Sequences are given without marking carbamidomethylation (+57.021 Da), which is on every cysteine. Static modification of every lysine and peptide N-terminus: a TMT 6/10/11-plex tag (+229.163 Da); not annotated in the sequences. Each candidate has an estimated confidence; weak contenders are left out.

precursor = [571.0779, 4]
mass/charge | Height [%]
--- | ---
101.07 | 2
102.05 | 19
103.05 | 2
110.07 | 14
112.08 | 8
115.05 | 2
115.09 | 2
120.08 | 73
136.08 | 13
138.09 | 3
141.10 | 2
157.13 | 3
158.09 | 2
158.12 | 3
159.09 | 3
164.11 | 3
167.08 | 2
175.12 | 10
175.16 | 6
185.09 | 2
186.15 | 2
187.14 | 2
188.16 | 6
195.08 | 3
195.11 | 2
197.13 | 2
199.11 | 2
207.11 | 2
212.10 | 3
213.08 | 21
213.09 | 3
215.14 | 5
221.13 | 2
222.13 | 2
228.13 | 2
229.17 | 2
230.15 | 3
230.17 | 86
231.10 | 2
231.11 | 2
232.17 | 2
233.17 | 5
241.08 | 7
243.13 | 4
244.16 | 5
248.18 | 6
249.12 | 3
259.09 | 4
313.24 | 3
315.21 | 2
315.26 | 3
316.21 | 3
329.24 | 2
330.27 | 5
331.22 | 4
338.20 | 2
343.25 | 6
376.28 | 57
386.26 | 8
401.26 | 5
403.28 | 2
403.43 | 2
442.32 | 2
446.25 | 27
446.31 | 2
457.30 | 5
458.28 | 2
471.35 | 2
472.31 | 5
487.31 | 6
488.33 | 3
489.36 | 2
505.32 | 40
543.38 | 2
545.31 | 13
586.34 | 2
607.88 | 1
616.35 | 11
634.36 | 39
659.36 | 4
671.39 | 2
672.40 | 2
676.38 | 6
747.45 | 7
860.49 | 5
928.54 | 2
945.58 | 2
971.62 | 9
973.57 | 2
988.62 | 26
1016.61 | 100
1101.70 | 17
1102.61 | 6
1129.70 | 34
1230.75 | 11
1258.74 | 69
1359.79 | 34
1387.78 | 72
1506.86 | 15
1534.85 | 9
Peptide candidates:
1) TDVNKIEEFLEEK, very strong
Theoretical neutral mass: 2280.2822 Da
Error: +0.1 ppm
Explained intensity: 76%
Cleavages seen: 12 of 12
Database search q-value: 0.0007
Observed mass: 2280.282 Da
Fragment annotation:
y1 +K 376.28
y2 +E 505.32
y3 +E 634.36
y4 +L 747.45
b1 +T 331.22
b2 +D 446.25
b3 +V 545.31
b4 +N 659.36
b5 +K 1016.61
b6 +I 1129.70
b7 +E 1258.74
b8 +E 1387.78
b9 +F 1534.85
y2-H2O 487.31
y2-H2O++ 244.16
y3-H2O 616.35
y10-NH3++ 860.49
a5 988.62
a6 1101.70
a7 1230.75
a8 1359.79
a9 1506.86
internal IE-CO 215.14
internal EE-CO 231.10
internal EE-H2O 241.08
internal IE 243.13
internal EE 259.09
internal KI 471.35
internal NK 472.31
E immonium 102.05
F immonium 120.08
whole tag 230.17

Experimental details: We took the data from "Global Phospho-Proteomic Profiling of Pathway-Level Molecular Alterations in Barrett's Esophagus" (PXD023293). Sample: Homo sapiens. Experimental condition: material: esophageal biopsy; multiplexed: Barrett's esophagus, paired adjacent normal and non-Barrett's control biopsies. Digestion was done with trypsin. MS instrument: Q Exactive HF-X. The peak lists were processed by MaxQuant, which moves fragments of known charge to their 1+ m/z.